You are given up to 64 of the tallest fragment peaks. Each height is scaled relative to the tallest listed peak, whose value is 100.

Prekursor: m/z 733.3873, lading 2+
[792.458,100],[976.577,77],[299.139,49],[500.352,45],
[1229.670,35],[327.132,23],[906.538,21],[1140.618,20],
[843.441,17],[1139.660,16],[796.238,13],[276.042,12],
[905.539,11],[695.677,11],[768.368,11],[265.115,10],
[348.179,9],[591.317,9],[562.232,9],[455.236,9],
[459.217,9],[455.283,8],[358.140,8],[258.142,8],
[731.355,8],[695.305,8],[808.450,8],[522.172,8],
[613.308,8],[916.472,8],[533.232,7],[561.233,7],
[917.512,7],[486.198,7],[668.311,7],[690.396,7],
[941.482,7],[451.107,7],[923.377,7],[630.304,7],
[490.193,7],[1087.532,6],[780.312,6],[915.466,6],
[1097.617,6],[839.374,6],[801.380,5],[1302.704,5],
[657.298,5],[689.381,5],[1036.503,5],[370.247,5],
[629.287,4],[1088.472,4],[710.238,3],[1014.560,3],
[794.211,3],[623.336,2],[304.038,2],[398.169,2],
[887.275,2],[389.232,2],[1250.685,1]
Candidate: YYYALYELVIR (almost certain, 99%)
Chemical formula: C73H104N14O18 | Calculated monoisotopic mass: 1464.7653 Da | Precursor mass error: -3.6 ppm | Backbone bonds with an ion: 6 of 10 | Source protein: Laminin subunit beta-2 (Lamb2, Q61292) | Protein's organism: Mus musculus | Order taken from the database: Y6-E7, L8-R11
Marked peaks:
y6 792.46
y8 976.58
a2 299.14
y4 500.35
b2 327.13
y7 905.54
int. ELVI 455.28
b4 561.23
b3 490.19
y10 1302.70
y3-NH3 370.25
int. YYA 398.17

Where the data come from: The sample derives from Mus musculus. Sample details: material: sperm from caudal epididymis; time: 8 weeks old; multiplexed genotypes: Tmem232 knockout and wild type. For digestion, trypsin was used. Acquisition instrument: timsTOF Pro. These are deconvoluted peaks, so an ion of higher charge, the precursor included, can appear at its 1+ m/z.